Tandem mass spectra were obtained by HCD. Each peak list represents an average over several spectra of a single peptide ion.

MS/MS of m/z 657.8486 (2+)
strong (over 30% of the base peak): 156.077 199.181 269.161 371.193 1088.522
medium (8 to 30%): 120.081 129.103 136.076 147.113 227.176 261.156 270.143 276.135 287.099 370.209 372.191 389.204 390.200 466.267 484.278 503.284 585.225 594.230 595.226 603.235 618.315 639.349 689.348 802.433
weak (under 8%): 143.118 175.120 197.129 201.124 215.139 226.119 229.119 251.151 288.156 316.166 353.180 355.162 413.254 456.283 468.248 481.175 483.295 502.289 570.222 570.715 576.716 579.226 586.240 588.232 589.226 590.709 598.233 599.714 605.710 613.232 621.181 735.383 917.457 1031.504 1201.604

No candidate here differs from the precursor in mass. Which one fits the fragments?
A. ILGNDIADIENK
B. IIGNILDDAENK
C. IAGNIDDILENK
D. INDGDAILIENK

Answer: A (ILGNDIADIENK). b and y ions matched to peaks: 12 for A, 8 for B, 5 for C and 6 for D.

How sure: 0.99
Fragment ions: 129.103 = y1-H2O, 147.113 = y1, 199.181 = a2, 227.176 = b2, 261.156 = y2, 287.099 = int GND, 372.191 = y3-H2O, 390.200 = y3, 503.284 = y4, 618.315 = y5, 689.348 = y6, 802.433 = y7, 917.457 = y8, 1031.504 = y9, 1088.522 = y10, 1201.604 = y11